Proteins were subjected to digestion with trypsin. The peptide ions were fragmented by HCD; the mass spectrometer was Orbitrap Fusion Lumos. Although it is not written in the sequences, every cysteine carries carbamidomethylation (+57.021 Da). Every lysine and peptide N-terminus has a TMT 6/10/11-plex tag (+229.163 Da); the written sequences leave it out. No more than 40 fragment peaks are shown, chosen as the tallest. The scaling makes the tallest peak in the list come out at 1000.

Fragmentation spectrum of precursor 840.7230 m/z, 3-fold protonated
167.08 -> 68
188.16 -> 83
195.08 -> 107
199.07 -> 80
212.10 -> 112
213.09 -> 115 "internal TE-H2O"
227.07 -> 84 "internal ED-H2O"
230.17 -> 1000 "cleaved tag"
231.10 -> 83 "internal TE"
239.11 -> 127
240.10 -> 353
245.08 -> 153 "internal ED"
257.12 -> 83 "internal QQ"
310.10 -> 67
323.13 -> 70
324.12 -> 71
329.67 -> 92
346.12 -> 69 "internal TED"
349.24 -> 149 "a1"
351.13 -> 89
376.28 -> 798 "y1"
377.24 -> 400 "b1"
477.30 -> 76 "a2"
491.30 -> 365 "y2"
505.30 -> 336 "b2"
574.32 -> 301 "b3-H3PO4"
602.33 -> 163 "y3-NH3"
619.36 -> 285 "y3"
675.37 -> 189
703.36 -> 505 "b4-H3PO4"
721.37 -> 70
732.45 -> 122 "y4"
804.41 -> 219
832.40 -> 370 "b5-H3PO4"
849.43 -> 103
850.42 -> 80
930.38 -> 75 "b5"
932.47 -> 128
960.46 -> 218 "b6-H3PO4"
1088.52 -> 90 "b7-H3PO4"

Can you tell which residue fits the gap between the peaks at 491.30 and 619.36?
Taking the difference yields 128.06, in agreement with glutamine (Q), residue mass 128.06.

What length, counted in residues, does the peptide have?
It contains 16 residues.

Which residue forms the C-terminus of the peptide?
Lysine, K.

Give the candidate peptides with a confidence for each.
{"FQS[Phospho]EEQQQTEDELQDK": "99%"}

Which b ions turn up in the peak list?
b1, b2 and b5.

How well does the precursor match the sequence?
The mass error is 0.0 ppm, as the calculated m/z is 840.7230.

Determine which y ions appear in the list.
y1, y2, y3 and y4.

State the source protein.
Beta-casein (CSN2, P02666, Bos taurus), residues 48 to 63.